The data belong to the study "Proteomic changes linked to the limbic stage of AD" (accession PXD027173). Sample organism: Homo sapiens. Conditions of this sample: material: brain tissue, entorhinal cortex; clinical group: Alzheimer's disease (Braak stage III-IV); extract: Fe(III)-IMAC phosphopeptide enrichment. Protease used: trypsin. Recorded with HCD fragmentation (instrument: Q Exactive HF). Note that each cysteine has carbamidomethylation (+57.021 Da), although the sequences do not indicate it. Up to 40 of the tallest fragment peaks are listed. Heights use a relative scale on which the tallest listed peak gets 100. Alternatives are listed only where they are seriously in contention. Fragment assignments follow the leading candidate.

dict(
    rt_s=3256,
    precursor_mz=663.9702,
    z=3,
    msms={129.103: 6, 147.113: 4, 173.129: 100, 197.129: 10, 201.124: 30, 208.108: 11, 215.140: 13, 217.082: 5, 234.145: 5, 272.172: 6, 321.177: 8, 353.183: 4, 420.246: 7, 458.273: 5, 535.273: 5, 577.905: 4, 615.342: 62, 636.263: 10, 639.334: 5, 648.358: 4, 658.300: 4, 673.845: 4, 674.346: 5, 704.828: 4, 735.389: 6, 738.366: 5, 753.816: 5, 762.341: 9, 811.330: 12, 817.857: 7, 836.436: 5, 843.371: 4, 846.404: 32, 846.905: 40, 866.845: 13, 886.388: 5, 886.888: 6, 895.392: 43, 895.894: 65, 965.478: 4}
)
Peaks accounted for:
* 173.129 = a2
* 895.894 = y16^2 M+1
* 895.392 = y16^2
* 846.905 = y16-H3PO4^2 M+1
* 846.404 = y16-H3PO4^2
* 201.124 = b2
* 321.177 = y3
* 420.246 = y4
* 735.389 = y7
* 129.103 = y1-H2O
* 886.888 = y16-H2O^2 M+1
* 674.346 = y13-H3PO4^2 M+1
* 535.273 = y5
* 738.366 = y14-H3PO4^2
* 639.334 = y12^2
* 886.388 = y16-H2O^2
* 234.145 = y2
* 836.436 = y8
* 217.082 = int SE
* 147.113 = y1
* 658.300 = precursor-NH3^3
* 648.358 = y6
* 673.845 = y13-H3PO4^2
* 965.478 = y9
Possible sequences: {"SLSEES(+79.97)PSKETSLDVSSK": 0.95}
Modified residues: phosphorylation on S6 | Elemental formula: C78H133N20O38P | Calculated monoisotopic mass: 1988.8827 Da | Error: +3.0 ppm | Matched intensity: 69% | Species: Homo sapiens | Observed mass: 1988.889 Da | Order not shown by the fragments: S1-L2, S3-S6, P7-K9